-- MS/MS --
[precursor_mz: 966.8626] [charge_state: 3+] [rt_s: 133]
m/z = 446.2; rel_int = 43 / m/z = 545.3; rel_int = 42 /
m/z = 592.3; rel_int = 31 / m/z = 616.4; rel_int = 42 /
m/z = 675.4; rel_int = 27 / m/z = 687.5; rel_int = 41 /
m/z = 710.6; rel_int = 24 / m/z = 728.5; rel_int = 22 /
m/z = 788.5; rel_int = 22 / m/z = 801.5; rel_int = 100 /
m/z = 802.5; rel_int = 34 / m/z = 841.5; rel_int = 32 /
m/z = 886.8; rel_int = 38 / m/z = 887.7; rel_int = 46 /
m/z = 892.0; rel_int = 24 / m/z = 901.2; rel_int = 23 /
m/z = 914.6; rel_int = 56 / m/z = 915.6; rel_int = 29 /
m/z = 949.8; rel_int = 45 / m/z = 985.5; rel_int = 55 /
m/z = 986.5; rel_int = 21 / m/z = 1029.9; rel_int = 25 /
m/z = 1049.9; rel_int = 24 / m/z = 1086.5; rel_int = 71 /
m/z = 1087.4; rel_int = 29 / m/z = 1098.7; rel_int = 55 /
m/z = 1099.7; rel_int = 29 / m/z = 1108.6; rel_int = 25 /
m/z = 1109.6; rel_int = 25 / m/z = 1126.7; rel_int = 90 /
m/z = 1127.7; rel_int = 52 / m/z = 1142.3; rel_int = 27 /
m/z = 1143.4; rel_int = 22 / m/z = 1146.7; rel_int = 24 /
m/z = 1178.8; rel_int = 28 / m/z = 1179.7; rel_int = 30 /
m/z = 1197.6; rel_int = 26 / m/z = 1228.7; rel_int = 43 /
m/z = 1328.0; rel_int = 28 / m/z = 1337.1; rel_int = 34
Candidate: IVDITSVIDGIAFQTNILALNAAVEAAR
Confidence in the match: fairly confident
Also possible: -
Modified residues: none
Monoisotopic mass: 2897.5862 Da
Mass error: -7.0 ppm
Backbone bonds with an ion: 12 of 27
Order taken from the database: I1-V7, D9-I11, F13-I17, E25-R28
Ions assigned:
446.2  y4
545.3  y5
616.4  y6
687.5  y7
801.5  y8
914.6  y9
985.5  y10
1098.7  y11
886.8  y17++
1029.9  y20++
1086.5  y21++
728.5  b7
841.5  b8
1126.7  b11
1197.6  b12
901.2  b17++
1049.9  b20++
1142.3  b22++
1108.6  b11-H2O
892.0  b17-H2O++
802.5  y8 iso1
915.6  y9 iso1
986.5  y10 iso1
1099.7  y11 iso1
1127.7  b11 iso1

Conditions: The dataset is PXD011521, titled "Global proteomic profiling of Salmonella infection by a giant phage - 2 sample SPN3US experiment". Peptides were generated by digestion with trypsin. Acquired on LTQ Orbitrap Velos. MS2 resolution: low (0.5 m/z tolerance).